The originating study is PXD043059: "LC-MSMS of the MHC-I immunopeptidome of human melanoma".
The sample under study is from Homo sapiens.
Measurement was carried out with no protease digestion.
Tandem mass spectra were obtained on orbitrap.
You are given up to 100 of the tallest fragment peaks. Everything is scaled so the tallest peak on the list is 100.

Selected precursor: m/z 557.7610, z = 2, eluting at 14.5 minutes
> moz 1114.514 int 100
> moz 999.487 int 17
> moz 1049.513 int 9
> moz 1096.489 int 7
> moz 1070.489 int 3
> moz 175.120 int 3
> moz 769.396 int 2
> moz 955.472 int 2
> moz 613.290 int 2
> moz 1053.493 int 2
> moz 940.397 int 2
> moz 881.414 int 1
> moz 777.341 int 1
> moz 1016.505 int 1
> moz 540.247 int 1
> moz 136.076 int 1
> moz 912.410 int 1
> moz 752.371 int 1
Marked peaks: immonium Y (136.08); y1 (175.12); y5 (613.29); y6-17 (752.37); y6 (769.40); b7 (777.34); y7-17 (881.41); a8 (912.41); b8 (940.40); y8 (999.49); precursor (1114.51)
Likeliest peptide: DTERSSTYR
Conf.: near certain, 99%
Theoretical neutral mass: 1113.5051 Da
Precursor mass error: +2.1 ppm
Cleavages seen: 5 of 8
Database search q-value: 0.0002
Protein match: Beta-secretase 2 (BACE2, Q9Y5Z0)
Location: 131-139
Species: Homo sapiens
Measured neutral mass: 1113.507 Da
Order not shown by the fragments: T2-E3, S5-T7